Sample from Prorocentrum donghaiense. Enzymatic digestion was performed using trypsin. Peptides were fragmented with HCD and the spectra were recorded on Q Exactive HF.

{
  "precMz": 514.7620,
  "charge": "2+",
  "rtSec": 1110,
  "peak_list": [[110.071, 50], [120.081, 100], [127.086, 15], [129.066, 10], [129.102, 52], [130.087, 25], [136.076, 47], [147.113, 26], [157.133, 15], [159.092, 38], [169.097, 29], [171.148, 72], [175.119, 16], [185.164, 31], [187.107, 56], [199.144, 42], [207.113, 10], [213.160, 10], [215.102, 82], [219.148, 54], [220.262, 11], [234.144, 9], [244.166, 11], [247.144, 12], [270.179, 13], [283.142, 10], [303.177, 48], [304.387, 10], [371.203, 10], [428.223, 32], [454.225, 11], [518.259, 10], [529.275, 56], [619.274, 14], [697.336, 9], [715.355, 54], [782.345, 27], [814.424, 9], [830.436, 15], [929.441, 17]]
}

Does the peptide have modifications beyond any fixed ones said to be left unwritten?
Modifications to report: none.

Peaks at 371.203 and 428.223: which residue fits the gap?
The two peaks differ by 57.020; this matches glycine (G), residue mass 57.021.

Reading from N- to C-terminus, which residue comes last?
It is lysine (K).

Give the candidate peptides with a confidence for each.
VDVWTGHSK
Confidence in the match: secure, 99%

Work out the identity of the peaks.
y_1 147.113, y_2 234.144, y_3 371.203, y_4 428.223, y_5 529.275, y_6 715.355, y_7 814.424, y_8 929.441, b_2 215.102, y_1-H2O 129.102, y_1-NH3 130.087, y_6-H2O 697.336, a_2 187.107, Imm-H 110.071, Imm-W 159.092